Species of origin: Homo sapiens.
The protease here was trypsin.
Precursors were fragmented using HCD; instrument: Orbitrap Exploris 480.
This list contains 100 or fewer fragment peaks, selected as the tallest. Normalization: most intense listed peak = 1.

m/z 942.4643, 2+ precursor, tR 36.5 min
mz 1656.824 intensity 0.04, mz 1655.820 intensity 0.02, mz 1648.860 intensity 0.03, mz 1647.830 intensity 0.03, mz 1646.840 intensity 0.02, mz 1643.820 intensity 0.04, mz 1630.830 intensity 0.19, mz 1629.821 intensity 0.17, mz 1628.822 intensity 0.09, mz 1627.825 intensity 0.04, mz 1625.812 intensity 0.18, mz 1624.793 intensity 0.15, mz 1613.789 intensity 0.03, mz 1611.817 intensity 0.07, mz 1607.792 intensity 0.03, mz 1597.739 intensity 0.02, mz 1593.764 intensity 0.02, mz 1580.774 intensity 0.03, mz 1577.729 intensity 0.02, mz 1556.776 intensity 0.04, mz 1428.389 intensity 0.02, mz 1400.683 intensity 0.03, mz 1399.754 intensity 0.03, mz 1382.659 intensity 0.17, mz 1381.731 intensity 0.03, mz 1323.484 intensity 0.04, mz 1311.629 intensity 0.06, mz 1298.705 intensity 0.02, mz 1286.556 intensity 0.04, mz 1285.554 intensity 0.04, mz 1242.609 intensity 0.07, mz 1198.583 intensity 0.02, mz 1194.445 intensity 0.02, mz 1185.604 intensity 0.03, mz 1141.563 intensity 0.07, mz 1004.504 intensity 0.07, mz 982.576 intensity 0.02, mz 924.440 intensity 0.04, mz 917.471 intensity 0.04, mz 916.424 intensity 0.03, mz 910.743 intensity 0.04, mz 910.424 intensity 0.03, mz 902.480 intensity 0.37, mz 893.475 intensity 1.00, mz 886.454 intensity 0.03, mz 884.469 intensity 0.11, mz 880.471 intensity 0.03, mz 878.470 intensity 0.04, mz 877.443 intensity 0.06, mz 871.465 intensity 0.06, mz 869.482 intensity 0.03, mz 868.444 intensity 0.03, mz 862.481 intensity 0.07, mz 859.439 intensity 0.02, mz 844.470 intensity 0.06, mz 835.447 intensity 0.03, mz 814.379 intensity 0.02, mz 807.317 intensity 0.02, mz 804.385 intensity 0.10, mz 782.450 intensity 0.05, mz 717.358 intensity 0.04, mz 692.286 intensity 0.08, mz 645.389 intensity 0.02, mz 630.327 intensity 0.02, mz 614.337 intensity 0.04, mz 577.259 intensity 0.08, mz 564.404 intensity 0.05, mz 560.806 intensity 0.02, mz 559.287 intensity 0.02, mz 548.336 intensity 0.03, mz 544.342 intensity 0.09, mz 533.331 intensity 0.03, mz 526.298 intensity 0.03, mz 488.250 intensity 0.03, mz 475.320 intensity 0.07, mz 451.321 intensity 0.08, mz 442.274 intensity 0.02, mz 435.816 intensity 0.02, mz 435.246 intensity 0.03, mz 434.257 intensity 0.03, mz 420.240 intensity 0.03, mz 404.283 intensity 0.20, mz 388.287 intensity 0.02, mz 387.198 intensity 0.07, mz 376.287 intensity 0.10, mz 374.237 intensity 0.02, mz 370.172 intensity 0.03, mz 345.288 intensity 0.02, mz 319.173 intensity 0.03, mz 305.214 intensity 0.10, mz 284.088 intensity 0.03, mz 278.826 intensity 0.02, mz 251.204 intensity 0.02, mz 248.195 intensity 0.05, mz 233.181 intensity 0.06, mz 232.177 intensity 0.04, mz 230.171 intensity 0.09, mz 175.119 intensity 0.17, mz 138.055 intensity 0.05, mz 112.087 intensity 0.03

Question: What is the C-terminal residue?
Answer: The residue is arginine (R).

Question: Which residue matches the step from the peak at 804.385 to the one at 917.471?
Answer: Gap 113.086: leucine or isoleucine (L/I), residue mass 113.084.

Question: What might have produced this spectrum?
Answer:
  (tmtpro)-VAS(ph)THSISSAATPDR (99%)

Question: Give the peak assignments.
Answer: 175.119 = y1, 387.198 = y3, 488.250 = y4, 559.287 = y5, 630.327 = y6, 717.358 = y7, 804.385 = y8, 917.471 = y9, 1004.504 = y10, 1141.563 = y11, 1242.609 = y12, 404.283 = b1, 475.320 = b2, 370.172 = y3-NH3, 1311.629 = y13-H3PO4, 1382.659 = y14-H3PO4, 544.342 = b3-H3PO4, 645.389 = b4-H3PO4, 782.450 = b5-H3PO4, 869.482 = b6-H3PO4, 982.576 = b7-H3PO4, 614.337 = b10-H3PO4^2, 1298.705 = b11-H3PO4, 1399.754 = b12-H3PO4, 376.287 = a1, 893.475 = precursor-H3PO4^2, 112.087 = imm R-NH3, 305.214 = intact tag

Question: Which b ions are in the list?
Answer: b1 and b2.

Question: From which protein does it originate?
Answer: MAP/microtubule affinity-regulating kinase 3 (MARK3, P27448), residues 538 to 552.

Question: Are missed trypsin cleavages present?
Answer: The peptide contains none.